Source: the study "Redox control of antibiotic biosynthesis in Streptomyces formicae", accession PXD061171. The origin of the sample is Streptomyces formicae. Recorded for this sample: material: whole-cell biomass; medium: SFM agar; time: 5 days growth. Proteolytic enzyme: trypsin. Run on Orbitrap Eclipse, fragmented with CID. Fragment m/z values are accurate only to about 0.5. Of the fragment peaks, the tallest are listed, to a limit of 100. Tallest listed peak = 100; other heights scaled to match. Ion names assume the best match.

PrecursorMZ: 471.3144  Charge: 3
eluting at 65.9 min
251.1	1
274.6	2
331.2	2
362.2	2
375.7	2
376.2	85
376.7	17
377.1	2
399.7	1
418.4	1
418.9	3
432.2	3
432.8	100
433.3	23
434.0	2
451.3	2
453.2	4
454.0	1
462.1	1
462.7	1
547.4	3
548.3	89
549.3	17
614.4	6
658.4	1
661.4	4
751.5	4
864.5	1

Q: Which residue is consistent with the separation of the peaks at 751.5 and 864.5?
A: The gap is 113.0, which matches leucine or isoleucine (L/I), residue mass 113.1.

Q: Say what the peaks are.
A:
y2 +PK(tmtpro) 548.3
y2++ 274.6
y3 +I 661.4
b3 +(tmtpro)-IPV 614.4
b4 +H 751.5
b4++ 376.2
b5 +I 864.5
b5++ 432.8
y2 M+1 549.3

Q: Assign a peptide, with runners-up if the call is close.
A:
1) (tmtpro)-IPVHIPK(tmtpro) 99%

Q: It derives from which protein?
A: Phytanoyl-CoA dioxygenase (KY5_6720, A0A291QJJ7), residues 220 to 226.

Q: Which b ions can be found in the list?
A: b3, b4 and b5.

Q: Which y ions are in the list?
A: y2 and y3.